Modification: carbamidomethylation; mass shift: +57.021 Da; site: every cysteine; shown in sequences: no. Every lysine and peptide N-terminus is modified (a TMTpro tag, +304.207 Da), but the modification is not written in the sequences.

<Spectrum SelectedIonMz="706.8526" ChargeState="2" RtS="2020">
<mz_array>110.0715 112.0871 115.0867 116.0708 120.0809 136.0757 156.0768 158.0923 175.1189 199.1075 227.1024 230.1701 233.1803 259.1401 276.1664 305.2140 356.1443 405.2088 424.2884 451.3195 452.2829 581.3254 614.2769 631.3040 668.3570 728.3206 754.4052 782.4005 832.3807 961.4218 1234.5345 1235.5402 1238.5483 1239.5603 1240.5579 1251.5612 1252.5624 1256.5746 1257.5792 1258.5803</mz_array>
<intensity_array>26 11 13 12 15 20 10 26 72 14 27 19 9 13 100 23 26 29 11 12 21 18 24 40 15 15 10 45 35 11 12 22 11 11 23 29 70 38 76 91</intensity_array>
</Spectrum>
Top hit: FESNPEETR
How sure: almost certain
Other contenders: none close
Calculated mass: 1411.6904 Da
Bond coverage: 7 of 8
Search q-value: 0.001
Protein: Coiled-coil domain-containing protein 86 (CCDC86, Q9H6F5)
Measured neutral mass: 1411.691 Da
Termini: one end was not made by the enzyme
Residues the ladder does not order: P5-E6
Annotation:
mz,ion
175.1189,y(1)
276.1664,y(2)
405.2088,y(3)
631.3040,y(5)
832.3807,y(7)
961.4218,y(8)
452.2829,b(1)
581.3254,b(2)
668.3570,b(3)
782.4005,b(4)
158.0923,y(1)-NH3
259.1401,y(2)-NH3
614.2769,y(5)-NH3
728.3206,y(6)-NH3
424.2884,a(1)
754.4052,a(4)
199.1075,internal PE-CO
227.1024,internal PE
356.1443,internal PEE
112.0871,immonium R-NH3
120.0809,immonium F
305.2140,cleaved tag

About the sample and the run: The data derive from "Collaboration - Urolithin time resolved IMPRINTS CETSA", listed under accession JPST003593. Organism(s): Homo sapiens. The sample: strain: HEK293; material: cells; fraction: 2. Proteolytic enzyme: trypsin. MS/MS on Q Exactive, fragmentation by HCD.